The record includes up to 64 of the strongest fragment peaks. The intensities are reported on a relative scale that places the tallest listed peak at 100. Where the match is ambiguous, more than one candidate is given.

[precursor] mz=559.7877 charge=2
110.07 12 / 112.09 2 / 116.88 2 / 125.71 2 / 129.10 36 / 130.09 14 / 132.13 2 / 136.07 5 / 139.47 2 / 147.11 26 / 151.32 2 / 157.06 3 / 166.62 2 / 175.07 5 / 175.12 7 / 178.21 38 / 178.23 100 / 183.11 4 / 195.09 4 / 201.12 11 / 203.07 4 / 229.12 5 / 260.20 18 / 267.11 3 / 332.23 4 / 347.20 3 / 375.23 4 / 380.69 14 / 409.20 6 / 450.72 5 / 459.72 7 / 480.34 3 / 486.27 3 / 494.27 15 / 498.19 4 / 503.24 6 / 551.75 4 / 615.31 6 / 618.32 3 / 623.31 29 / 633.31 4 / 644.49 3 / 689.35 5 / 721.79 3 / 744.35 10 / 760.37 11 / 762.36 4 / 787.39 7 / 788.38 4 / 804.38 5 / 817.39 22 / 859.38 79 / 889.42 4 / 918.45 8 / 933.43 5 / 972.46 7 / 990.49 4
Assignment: LRSEEEDLK - 0.50; else LSREEEDLK - 0.45
Observed mass: 1117.561 Da
Annotated peaks (top candidate):
859.38  b7
129.10  y1-H2O
147.11  y1
260.20  y2
130.09  y1-NH3
744.35  b6
972.46  b8
615.31  b5
503.24  y8²⁺
633.31  y5
375.23  y3
762.36  y6
486.27  b4
112.09  imm R-NH3

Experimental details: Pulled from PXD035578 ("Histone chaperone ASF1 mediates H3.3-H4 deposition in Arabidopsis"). This sample is of Arabidopsis thaliana origin. Sample details: strain: Col-0; method: IP-MS, 140 min gradient, Orbitrap. The peptides come from proteins digested with trypsin. Fragmentation used: HCD.